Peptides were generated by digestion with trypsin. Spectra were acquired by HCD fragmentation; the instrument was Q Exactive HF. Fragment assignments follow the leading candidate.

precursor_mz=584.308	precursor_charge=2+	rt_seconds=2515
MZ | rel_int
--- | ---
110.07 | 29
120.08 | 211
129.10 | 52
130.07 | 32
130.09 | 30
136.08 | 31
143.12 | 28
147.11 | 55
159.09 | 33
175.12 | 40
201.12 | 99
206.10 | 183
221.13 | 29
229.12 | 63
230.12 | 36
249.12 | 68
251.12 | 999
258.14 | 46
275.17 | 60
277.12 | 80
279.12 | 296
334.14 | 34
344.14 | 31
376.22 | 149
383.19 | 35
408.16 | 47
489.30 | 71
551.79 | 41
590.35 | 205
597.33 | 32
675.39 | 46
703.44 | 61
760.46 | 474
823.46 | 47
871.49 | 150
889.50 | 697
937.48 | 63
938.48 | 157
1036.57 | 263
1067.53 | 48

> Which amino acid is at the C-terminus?
K = lysine.

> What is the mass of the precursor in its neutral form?
Evaluating 2 × (m/z − 1.00728) gives 1166.601 Da.

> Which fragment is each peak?
F immonium = 120.08 | y1-H2O = 129.10 | y1-NH3 = 130.09 | y1 = 147.11 | int(TQ) = 230.12 | int(FE-CO) = 249.12 | a2 = 251.12 | y2-NH3 = 258.14 | y2 = 275.17 | int(FE) = 277.12 | b2 = 279.12 | int(FEG) = 334.14 | y3 = 376.22 | b3 = 408.16 | y4 = 489.30 | y5 = 590.35 | y6 = 703.44 | y7 = 760.46 | y8-H2O = 871.49 | y8 = 889.50 | y9 = 1036.57

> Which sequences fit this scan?
MFEGLTLTQK, high, 99%

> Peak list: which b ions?
b2 and b3.